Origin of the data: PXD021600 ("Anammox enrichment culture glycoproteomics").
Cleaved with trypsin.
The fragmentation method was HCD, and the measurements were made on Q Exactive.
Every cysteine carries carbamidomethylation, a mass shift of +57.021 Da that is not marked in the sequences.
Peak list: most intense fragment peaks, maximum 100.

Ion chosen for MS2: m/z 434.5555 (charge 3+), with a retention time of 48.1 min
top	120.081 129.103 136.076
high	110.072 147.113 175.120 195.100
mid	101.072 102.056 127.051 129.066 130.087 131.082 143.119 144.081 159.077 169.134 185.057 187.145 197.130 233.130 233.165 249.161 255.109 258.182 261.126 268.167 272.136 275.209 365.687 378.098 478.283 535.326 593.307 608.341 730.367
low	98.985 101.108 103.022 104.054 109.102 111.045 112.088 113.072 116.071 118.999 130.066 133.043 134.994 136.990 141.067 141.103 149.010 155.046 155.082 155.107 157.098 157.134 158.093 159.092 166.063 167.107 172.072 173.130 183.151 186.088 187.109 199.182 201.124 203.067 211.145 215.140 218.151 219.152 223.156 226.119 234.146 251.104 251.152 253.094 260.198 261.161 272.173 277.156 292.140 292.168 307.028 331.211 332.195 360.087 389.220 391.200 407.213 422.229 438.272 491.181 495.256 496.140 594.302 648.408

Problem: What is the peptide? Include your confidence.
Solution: DDM(ox)LYLPYKK, very high

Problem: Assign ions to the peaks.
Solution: 101.108: Imm-K; 104.054: Imm-M; 129.103: y1-H2O; 130.087: y1-NH3; 136.076: Imm-Y; 147.113: y1; 203.067: a2; 258.182: y2-NH3; 268.167: y4++; 275.209: y2; 360.087: b3-H2O; 378.098: b3; 389.220: int(PYK); 438.272: y3; 491.181: b4; 535.326: y4; 648.408: y5